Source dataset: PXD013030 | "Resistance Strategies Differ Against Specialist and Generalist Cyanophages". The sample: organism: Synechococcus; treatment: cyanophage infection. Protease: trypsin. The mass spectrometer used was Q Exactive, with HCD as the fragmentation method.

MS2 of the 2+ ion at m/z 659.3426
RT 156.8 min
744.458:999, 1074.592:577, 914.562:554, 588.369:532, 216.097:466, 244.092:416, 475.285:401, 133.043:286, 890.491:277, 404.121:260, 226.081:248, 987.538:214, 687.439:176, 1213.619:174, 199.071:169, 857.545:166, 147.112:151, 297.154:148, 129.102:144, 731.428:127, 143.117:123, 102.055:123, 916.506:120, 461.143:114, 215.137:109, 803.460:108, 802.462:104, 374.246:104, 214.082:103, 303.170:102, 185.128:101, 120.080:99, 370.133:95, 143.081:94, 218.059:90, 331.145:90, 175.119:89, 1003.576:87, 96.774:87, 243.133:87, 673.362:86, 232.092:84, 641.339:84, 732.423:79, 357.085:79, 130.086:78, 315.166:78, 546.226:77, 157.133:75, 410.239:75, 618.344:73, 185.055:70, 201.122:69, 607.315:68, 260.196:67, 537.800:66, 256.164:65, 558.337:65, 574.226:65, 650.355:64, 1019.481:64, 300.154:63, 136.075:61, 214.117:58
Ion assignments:
| m/z | ion |
|---|---|
| 744.458 | y7 |
| 1074.592 | y10 |
| 914.562 | y9 |
| 588.369 | y5 |
| 216.097 | a2 |
| 244.092 | b2 |
| 475.285 | y4 |
| 133.043 | imm C(cam) |
| 404.121 | b3 |
| 226.081 | b2-H2O |
| 687.439 | y6 |
| 857.545 | y8 |
| 147.112 | y1 |
| 129.102 | y1-H2O |
| 102.055 | imm E |
| 461.143 | b4 |
| 215.137 | int IT |
| 218.059 | int C[Carbamidomethyl]G |
| 130.086 | y1-NH3 |
| 260.196 | y2 |
| 537.800 | y10^2 |
| 574.226 | b5 |
Top hit: NEC[Carbamidomethyl]GLGVITNLK
Est. probability: 99%
Lower-ranked matches: nothing close
PTMs: carbamidomethylation on C3; Chemical formula: C55H96N16O19S; Error: -3.9 ppm; Observed mass: 1316.671 Da; Residues the ladder does not order: N1-E2, T9-N10